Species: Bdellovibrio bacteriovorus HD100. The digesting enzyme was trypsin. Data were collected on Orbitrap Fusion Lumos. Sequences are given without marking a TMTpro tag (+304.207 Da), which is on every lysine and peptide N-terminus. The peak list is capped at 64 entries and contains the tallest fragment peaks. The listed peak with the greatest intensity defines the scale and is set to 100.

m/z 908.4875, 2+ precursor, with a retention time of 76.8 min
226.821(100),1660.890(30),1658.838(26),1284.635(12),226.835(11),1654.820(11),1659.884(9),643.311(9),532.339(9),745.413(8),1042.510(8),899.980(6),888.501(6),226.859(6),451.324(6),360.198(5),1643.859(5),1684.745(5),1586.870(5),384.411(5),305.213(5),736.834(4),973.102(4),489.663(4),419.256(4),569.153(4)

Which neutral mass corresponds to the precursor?
Mass (neutral) 1814.960 Da, computed as (m/z − 1.00728) × 2.

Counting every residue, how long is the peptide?
Length: 13 residues.

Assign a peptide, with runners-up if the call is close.
NILENWVGPEGQR - high

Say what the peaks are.
y11: 1284.64
y6: 643.31
b2: 532.34
y9: 1042.51
parent-NH3++: 899.98
b5: 888.50
y3: 360.20
tag ion: 305.21
b1: 419.26

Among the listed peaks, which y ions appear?
y3, y6, y9 and y11.

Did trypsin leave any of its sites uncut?
Missed cleavages: none.

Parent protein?
ABC-type transporter, periplasmic domain (Bd0844, Q6MPK8), residues 236 to 248.

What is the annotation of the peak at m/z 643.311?
You are looking at y6 at m/z 643.311, which corresponds to the last 6 residues (GPEGQR), charge 1+.